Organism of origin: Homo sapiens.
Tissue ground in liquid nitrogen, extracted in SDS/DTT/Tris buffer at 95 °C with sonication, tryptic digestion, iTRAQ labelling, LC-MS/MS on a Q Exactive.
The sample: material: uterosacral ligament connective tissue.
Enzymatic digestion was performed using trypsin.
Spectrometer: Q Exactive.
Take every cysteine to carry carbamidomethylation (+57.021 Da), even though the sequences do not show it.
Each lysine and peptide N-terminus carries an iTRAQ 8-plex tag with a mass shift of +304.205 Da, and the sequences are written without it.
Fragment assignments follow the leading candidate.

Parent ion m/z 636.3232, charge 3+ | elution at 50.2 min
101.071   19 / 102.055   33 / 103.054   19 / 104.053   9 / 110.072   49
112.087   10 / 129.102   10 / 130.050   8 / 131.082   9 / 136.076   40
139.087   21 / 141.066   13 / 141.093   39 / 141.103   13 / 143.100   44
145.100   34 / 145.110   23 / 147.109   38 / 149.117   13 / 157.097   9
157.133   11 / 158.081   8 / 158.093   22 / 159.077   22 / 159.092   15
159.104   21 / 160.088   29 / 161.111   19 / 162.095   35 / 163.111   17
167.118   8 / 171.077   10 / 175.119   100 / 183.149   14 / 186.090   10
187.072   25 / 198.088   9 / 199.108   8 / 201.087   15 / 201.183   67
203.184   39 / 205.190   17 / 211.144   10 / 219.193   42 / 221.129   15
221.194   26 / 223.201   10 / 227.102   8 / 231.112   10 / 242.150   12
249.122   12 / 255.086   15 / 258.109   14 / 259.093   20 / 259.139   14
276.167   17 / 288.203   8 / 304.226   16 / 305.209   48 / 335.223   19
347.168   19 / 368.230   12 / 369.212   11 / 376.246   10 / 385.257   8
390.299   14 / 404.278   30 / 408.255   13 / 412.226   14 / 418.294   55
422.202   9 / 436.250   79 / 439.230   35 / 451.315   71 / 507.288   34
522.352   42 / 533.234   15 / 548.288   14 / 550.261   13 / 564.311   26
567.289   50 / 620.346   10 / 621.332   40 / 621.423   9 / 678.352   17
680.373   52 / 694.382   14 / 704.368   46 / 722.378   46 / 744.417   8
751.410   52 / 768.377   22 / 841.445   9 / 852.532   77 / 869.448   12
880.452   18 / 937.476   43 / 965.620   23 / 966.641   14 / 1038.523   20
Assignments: 175.119 -> y1, 276.167 -> y2, 439.230 -> y3, 567.289 -> y4, 680.373 -> y5, 751.410 -> y6, 880.452 -> y7, 937.476 -> y8, 1038.523 -> y9, 436.250 -> b1, 507.288 -> b2, 564.311 -> b3, 621.332 -> b4, 722.378 -> b5, 869.448 -> b6, 158.093 -> y1-NH3, 259.139 -> y2-NH3, 422.202 -> y3-NH3, 550.261 -> y4-NH3, 704.368 -> b5-H2O, 408.255 -> a1, 694.382 -> a5, 258.109 -> internal GEA, 101.071 -> imm Q, 102.055 -> imm E, 104.053 -> imm M, 112.087 -> imm R-NH3, 136.076 -> imm Y
Putative peptide: MAGGTFTGEALQYTR - secure
Elemental formula: C76[13C]7H131N22[15N]O26S
Intensity explained: 37%
Bonds covered: 14 of 14
Protein's organism: Homo sapiens
Precursor neutral mass: 1905.948 Da
Termini: one end was not made by the enzyme
Residues the ladder does not order: none